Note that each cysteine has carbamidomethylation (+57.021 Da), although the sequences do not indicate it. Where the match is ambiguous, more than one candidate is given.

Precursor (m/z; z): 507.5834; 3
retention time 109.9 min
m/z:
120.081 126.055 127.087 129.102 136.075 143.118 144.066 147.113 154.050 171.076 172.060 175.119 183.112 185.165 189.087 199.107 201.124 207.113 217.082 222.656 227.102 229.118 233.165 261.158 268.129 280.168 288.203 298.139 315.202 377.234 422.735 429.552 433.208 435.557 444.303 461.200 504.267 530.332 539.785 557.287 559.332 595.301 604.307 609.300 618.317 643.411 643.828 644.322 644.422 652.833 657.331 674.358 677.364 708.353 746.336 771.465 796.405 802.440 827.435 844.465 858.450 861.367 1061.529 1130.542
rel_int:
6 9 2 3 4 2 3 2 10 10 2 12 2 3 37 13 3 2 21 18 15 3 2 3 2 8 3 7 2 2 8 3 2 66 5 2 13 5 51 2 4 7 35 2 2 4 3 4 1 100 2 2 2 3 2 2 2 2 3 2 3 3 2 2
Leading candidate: SEPEAYGIDDLRR, 0.99
PTMs: none | Chemical formula: C64H101N19O24 | Calculated mass: 1519.7267 Da | Error: +1.1 ppm | Matched intensity: 81% | Cleavages seen: 9 of 12 | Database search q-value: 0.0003 | Precursor neutral mass: 1519.728 Da
What each peak is: 175.119 -> y1+ | 444.303 -> y3+ | 222.656 -> y3++ | 559.332 -> y4+ | 280.168 -> y4++ | 674.358 -> y5+ | 844.465 -> y7+ | 422.735 -> y7++ | 504.267 -> y8++ | 539.785 -> y9++ | 604.307 -> y10++ | 652.833 -> y11++ | 435.557 -> y11+++ | 217.082 -> b2+ | 657.331 -> y5-NH3+ | 827.435 -> y7-NH3+ | 1061.529 -> y9-NH3+ | 595.301 -> y10-H2O++ | 643.828 -> y11-H2O++ | 644.322 -> y11-NH3++ | 708.353 -> y12-H2O++ | 189.087 -> a2+ | 199.107 -> EP-CO internal | 201.124 -> ID-CO internal | 227.102 -> EP internal | 229.118 -> ID internal | 298.139 -> PEA internal | 461.200 -> PEAY internal | 136.075 -> immonium Y

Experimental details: Conditions of this sample: organism: Synechococcus; treatment: cyanophage infection. The proteins underwent trypsin digestion. Peptides were fragmented with HCD and the spectra were recorded on Q Exactive.